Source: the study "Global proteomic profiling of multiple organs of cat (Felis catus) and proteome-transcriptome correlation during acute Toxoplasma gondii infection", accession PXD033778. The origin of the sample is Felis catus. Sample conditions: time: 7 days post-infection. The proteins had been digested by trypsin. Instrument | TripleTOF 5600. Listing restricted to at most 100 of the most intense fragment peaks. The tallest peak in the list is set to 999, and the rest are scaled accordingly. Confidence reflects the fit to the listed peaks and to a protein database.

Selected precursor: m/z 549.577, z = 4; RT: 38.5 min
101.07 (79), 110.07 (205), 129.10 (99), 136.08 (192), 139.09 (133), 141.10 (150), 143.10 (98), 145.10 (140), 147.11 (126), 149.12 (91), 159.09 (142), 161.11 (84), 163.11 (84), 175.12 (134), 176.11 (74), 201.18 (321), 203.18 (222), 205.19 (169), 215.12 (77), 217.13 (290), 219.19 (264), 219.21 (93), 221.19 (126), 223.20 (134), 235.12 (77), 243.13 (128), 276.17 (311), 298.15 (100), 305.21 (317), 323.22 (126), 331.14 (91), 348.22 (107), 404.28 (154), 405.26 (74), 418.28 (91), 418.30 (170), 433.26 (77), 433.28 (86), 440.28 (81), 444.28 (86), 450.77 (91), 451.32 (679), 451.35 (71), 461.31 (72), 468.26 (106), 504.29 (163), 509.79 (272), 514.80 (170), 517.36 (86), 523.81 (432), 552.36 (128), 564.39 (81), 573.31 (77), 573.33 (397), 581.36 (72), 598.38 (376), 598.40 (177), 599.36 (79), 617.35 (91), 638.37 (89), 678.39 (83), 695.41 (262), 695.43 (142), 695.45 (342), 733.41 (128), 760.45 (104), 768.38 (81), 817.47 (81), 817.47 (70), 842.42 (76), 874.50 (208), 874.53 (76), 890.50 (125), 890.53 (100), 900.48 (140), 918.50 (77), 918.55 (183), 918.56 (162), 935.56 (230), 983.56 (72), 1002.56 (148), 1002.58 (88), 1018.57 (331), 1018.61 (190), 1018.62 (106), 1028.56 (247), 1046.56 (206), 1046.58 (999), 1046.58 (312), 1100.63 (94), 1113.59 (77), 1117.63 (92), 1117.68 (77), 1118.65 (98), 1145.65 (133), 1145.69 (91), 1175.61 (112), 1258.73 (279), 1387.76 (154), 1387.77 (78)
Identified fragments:
mz,ion
451.32,y1 +K(itraq8)
598.38,y2 +F
695.45,y3 +P
348.22,y3++
461.31,b1 +(itraq8)-R
760.45,b4 +VAE
817.47,b5 +G
1046.58,b7 +TQ
523.81,b7++
1145.65,b8 +V
573.33,b8++
1258.73,b9 +L
1387.77,b10 +E
581.36,y2-NH3
450.77,b6-H2O++
1028.56,b7-H2O
514.80,b7-H2O++
101.07,immonium Q
305.21,tag ion
First choice: (itraq8)-RVAEGTQVLELPFK(itraq8)
Confidence: almost certain
PTMs: an iTRAQ 8-plex tag on the N-terminus and an iTRAQ 8-plex tag on K14; Matched intensity: 27%; Protein match: Serpin family C member 1 (SERPINC1, A0ABI7WBG2); Residues: 339-352; Protein's organism: Felis catus; Observed mass: 2194.279 Da; Order not shown by the fragments: V2-E4, T6-Q7